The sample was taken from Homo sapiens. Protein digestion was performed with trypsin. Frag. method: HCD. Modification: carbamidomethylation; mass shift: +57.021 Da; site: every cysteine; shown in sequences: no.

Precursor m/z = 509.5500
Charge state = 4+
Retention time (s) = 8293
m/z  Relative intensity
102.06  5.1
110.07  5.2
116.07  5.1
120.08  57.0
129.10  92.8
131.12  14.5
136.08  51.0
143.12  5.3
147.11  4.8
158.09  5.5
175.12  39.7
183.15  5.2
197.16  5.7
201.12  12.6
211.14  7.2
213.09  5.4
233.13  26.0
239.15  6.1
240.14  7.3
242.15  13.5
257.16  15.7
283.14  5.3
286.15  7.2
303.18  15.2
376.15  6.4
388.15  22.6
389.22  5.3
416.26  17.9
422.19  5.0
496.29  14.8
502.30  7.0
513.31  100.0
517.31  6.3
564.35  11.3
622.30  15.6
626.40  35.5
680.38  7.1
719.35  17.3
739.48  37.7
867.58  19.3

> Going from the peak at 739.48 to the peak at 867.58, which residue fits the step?
Gap 128.10: lysine (K), residue mass 128.09.

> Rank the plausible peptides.
LQKFYIDPYKLLPLQR (prob. 0.99)

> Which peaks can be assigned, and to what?
y4 = 513.31 | Imm-F = 120.08 | Imm-Y = 136.08 | y1 = 175.12 | y6 = 739.48 | y5 = 626.40 | y7 = 867.58 | y3 = 416.26 | y4^2 = 257.16 | y2 = 303.18 | y4-NH3 = 496.29 | b2 = 242.15 | y9^2 = 564.35 | internal-LP = 211.14 | y2-NH3 = 286.15 | b5 = 680.38 | internal-PYKL = 502.30 | internal-DPY = 376.15 | b4 = 517.31 | y1-NH3 = 158.09 | internal-DP = 213.09 | internal-PYK = 389.22 | internal-LP-CO = 183.15

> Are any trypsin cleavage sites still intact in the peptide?
Number missed: 2, directly after K3 and K10.

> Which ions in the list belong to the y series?
y1, y2, y3, y4, y5, y6, y7 and y9.

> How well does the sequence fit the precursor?
Taking 509.5489 as the calculated m/z, the error equals +2.1 ppm.

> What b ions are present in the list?
b2, b4 and b5.